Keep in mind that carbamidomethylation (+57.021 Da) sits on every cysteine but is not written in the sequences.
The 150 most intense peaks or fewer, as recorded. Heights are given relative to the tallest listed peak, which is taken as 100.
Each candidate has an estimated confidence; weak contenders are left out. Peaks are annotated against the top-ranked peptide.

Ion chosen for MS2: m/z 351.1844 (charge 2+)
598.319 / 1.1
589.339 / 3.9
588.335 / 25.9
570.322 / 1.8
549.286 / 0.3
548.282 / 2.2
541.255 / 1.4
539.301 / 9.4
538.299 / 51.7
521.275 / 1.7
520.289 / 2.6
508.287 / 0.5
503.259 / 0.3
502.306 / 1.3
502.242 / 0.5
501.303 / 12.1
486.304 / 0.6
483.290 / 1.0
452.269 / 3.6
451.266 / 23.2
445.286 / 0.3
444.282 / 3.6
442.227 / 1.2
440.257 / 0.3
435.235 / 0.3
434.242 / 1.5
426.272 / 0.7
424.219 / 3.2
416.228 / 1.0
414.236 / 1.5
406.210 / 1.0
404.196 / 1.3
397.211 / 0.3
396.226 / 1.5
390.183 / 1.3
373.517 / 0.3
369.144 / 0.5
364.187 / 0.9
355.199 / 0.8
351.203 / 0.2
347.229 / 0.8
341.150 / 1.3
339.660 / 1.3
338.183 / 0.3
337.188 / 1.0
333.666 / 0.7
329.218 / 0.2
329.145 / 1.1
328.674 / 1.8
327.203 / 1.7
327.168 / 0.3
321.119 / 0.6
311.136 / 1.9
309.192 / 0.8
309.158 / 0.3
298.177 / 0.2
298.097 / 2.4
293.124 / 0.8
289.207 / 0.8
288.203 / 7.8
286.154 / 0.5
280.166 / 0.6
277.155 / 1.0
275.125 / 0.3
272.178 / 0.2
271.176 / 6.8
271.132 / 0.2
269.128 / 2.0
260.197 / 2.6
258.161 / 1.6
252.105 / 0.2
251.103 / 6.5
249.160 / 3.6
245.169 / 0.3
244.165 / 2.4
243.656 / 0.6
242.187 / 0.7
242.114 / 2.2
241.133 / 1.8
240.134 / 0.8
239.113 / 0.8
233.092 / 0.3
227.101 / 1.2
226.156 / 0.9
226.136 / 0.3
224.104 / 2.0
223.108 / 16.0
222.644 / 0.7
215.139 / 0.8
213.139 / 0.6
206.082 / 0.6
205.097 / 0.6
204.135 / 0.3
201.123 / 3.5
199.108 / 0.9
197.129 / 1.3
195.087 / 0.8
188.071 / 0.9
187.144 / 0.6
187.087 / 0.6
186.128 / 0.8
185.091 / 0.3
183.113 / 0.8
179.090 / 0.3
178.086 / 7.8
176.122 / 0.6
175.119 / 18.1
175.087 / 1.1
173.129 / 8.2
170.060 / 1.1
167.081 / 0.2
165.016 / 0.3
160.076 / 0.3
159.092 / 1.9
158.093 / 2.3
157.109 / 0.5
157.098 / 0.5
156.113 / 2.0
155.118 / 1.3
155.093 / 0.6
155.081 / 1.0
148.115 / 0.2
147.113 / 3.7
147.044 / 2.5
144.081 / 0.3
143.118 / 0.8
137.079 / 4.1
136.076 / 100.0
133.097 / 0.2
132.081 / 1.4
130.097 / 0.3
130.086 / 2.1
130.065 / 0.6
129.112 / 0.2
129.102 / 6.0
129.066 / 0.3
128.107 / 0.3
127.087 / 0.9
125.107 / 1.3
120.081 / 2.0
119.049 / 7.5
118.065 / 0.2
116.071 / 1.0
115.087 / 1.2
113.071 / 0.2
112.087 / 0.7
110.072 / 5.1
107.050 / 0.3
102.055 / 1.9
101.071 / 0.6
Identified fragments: 175.119 y1+ | 404.196 y4+ | 503.259 y5+ | 199.108 b2+ | 298.177 b3+ | 355.199 b4+ | 157.109 y1-H2O+ | 158.093 y1-NH3+ | 280.166 b3-H2O+ | 337.188 b4-H2O+ | 327.203 a4+ | 112.087 imm. R-NH3 | 129.112 imm. R | 176.122 y1+ M+1
Top candidate: TPVGGDR
Confidence: 0.80
Other contenders: anything else [0.20]

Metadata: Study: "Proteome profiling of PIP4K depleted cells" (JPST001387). Origin (species): Homo sapiens. Recorded for this sample: strain: U2OS; material: cells. Protease: trypsin. Instrument of acquisition: Q Exactive.